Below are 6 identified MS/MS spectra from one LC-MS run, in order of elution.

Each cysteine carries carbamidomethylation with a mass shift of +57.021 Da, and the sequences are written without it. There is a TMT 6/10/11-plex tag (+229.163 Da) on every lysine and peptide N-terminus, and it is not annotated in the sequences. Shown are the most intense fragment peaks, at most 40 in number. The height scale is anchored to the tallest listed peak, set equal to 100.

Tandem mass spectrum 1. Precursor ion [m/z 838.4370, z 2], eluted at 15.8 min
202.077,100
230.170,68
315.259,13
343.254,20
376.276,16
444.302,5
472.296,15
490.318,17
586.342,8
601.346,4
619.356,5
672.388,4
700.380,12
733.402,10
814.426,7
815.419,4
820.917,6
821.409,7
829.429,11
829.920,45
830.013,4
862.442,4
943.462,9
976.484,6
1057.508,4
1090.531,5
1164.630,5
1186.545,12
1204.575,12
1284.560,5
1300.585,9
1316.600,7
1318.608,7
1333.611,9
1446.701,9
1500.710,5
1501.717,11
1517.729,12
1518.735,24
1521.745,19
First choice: LENNNENENK (very high)
Matched intensity: 61%
Interpreted peaks:
202.077,100 unknown
230.170,68 tag ion
315.259,13 a1+
343.254,20 b1+
376.276,16 y1+
444.302,5 a2+
472.296,15 b2+
490.318,17 y2+
586.342,8 b3+
601.346,4 y3-H2O+
619.356,5 y3+
672.388,4 a4+
700.380,12 b4+
733.402,10 y4+
814.426,7 b5+
815.419,4 unknown
820.917,6 unknown
821.409,7 unknown
829.429,11 parent-H2O++
829.920,45 parent-NH3++
830.013,4 unknown
862.442,4 y5+
943.462,9 b6+
976.484,6 y6+
1057.508,4 b7+
1090.531,5 y7+
1164.630,5 unknown
1186.545,12 b8+
1204.575,12 y8+
1284.560,5 unknown
1300.585,9 b9+
1316.600,7 y9-NH3+
1318.608,7 unknown
1333.611,9 y9+
1446.701,9 unknown
1500.710,5 unknown
1501.717,11 unknown
1517.729,12 unknown
1518.735,24 unknown
1521.745,19 unknown

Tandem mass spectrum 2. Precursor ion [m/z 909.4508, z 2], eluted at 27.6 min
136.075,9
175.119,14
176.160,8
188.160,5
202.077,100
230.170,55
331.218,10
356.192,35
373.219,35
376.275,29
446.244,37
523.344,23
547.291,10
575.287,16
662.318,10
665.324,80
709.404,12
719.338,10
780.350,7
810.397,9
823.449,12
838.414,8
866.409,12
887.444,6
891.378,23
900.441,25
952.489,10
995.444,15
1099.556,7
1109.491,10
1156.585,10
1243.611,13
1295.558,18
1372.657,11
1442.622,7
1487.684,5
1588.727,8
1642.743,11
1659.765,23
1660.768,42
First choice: TDESGFENGEFK (very high)
Matched intensity: 47%
Interpreted peaks:
136.075,9 unknown
175.119,14 unknown
176.160,8 unknown
188.160,5 unknown
202.077,100 unknown
230.170,55 tag ion
331.218,10 b1+
356.192,35 unknown
373.219,35 unknown
376.275,29 y1+
446.244,37 b2+
523.344,23 y2+
547.291,10 a3+
575.287,16 b3+
662.318,10 b4+
665.324,80 unknown
709.404,12 y4+
719.338,10 b5+
780.350,7 unknown
810.397,9 unknown
823.449,12 y5+
838.414,8 a6+
866.409,12 b6+
887.444,6 unknown
891.378,23 unknown
900.441,25 parent-H2O++
952.489,10 y6+
995.444,15 b7+
1099.556,7 y7+
1109.491,10 b8+
1156.585,10 y8+
1243.611,13 y9+
1295.558,18 b10+
1372.657,11 y10+
1442.622,7 b11+
1487.684,5 y11+
1588.727,8 unknown
1642.743,11 unknown
1659.765,23 unknown
1660.768,42 unknown

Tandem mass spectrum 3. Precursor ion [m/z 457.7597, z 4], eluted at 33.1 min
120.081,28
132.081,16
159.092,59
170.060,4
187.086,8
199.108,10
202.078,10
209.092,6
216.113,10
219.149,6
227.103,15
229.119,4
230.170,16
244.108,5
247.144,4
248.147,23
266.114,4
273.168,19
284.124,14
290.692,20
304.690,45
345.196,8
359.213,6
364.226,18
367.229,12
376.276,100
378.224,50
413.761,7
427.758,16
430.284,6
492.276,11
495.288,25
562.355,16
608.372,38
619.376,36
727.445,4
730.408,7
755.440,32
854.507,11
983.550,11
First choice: HQLFVEPEGWK (very high)
Matched intensity: 86%
Interpreted peaks:
120.081,28 imm(F)
132.081,16 unknown
159.092,59 imm(W)
170.060,4 unknown
187.086,8 unknown
199.108,10 EP-CO internal
202.078,10 unknown
209.092,6 EP-H2O internal
216.113,10 GW-CO internal
219.149,6 FV-CO internal
227.103,15 EP internal
229.119,4 VE internal
230.170,16 tag ion
244.108,5 GW internal
247.144,4 FV internal
248.147,23 b2++
266.114,4 PEG-H2O internal
273.168,19 y2-NH3++
284.124,14 PEG internal
290.692,20 unknown
304.690,45 b3++
345.196,8 unknown
359.213,6 unknown
364.226,18 unknown
367.229,12 b1+
376.276,100 y1+
378.224,50 b4++
413.761,7 unknown
427.758,16 b5++
430.284,6 unknown
492.276,11 b6++
495.288,25 b2+
562.355,16 y2+
608.372,38 b3+
619.376,36 y3+
727.445,4 a4+
730.408,7 y4-H2O+
755.440,32 b4+
854.507,11 b5+
983.550,11 b6+

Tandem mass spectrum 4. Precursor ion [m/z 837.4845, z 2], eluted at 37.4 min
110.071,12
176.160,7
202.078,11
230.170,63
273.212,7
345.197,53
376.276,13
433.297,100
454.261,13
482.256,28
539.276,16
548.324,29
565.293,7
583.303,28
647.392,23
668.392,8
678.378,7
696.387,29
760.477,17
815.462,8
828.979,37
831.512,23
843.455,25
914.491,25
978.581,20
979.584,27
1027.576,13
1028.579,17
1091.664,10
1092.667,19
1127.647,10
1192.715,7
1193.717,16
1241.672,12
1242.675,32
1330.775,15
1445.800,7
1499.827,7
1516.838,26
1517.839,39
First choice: DHTLFALVDGK (very high)
Matched intensity: 66%
Interpreted peaks:
110.071,12 imm(H)
176.160,7 unknown
202.078,11 unknown
230.170,63 tag ion
273.212,7 unknown
345.197,53 b1+
376.276,13 y1+
433.297,100 y2+
454.261,13 a2+
482.256,28 b2+
539.276,16 unknown
548.324,29 y3+
565.293,7 b3-H2O+
583.303,28 b3+
647.392,23 y4+
668.392,8 a4+
678.378,7 b4-H2O+
696.387,29 b4+
760.477,17 y5+
815.462,8 a5+
828.979,37 unknown
831.512,23 y6+
843.455,25 b5+
914.491,25 b6+
978.581,20 y7+
979.584,27 unknown
1027.576,13 b7+
1028.579,17 unknown
1091.664,10 y8+
1092.667,19 unknown
1127.647,10 unknown
1192.715,7 y9+
1193.717,16 unknown
1241.672,12 b9+
1242.675,32 unknown
1330.775,15 unknown
1445.800,7 unknown
1499.827,7 unknown
1516.838,26 unknown
1517.839,39 unknown

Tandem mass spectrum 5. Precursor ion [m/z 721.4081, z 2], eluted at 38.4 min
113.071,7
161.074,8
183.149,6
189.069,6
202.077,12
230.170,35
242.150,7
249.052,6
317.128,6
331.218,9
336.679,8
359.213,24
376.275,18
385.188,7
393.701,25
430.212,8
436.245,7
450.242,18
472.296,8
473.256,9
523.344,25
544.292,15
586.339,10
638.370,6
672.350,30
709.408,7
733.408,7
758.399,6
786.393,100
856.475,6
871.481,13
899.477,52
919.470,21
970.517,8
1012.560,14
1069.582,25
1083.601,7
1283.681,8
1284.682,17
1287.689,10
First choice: EINFADFK (very high)
Matched intensity: 31%
Interpreted peaks:
113.071,7 unknown
161.074,8 unknown
183.149,6 unknown
189.069,6 unknown
202.077,12 unknown
230.170,35 tag ion
242.150,7 unknown
249.052,6 unknown
317.128,6 unknown
331.218,9 a1+
336.679,8 unknown
359.213,24 b1+
376.275,18 y1+
385.188,7 unknown
393.701,25 unknown
430.212,8 unknown
436.245,7 unknown
450.242,18 unknown
472.296,8 b2+
473.256,9 unknown
523.344,25 y2+
544.292,15 unknown
586.339,10 b3+
638.370,6 y3+
672.350,30 unknown
709.408,7 y4+
733.408,7 b4+
758.399,6 unknown
786.393,100 unknown
856.475,6 y5+
871.481,13 unknown
899.477,52 unknown
919.470,21 b6+
970.517,8 y6+
1012.560,14 unknown
1069.582,25 unknown
1083.601,7 y7+
1283.681,8 unknown
1284.682,17 unknown
1287.689,10 unknown

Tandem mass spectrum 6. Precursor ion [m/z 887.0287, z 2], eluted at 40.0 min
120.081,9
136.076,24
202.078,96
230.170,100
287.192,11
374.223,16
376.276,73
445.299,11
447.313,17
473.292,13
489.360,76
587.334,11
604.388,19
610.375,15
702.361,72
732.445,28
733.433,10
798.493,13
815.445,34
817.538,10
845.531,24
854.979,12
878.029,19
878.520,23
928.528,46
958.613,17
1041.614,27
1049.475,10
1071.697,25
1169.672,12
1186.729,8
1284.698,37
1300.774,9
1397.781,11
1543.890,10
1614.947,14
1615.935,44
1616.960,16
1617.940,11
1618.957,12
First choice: GSVNDLLIQDLK (very high)
Matched intensity: 69%
Interpreted peaks:
120.081,9 unknown
136.076,24 unknown
202.078,96 unknown
230.170,100 tag ion
287.192,11 b1+
374.223,16 b2+
376.276,73 y1+
445.299,11 a3+
447.313,17 unknown
473.292,13 b3+
489.360,76 y2+
587.334,11 b4+
604.388,19 y3+
610.375,15 unknown
702.361,72 b5+
732.445,28 y4+
733.433,10 unknown
798.493,13 unknown
815.445,34 b6+
817.538,10 unknown
845.531,24 y5+
854.979,12 unknown
878.029,19 parent-H2O++
878.520,23 parent-NH3++
928.528,46 b7+
958.613,17 y6+
1041.614,27 b8+
1049.475,10 unknown
1071.697,25 y7+
1169.672,12 b9+
1186.729,8 y8+
1284.698,37 b10+
1300.774,9 y9+
1397.781,11 b11+
1543.890,10 unknown
1614.947,14 unknown
1615.935,44 unknown
1616.960,16 unknown
1617.940,11 unknown
1618.957,12 unknown

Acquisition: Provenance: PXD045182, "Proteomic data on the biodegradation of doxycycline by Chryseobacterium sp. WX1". Species of origin: Chryseobacterium sp. P567. Sample details: strain: WX1; material: cells; time: 24 h; medium: doxycycline degradation medium. Proteins were subjected to digestion with trypsin. Spectra were recorded on Orbitrap Exploris 480 using HCD fragmentation.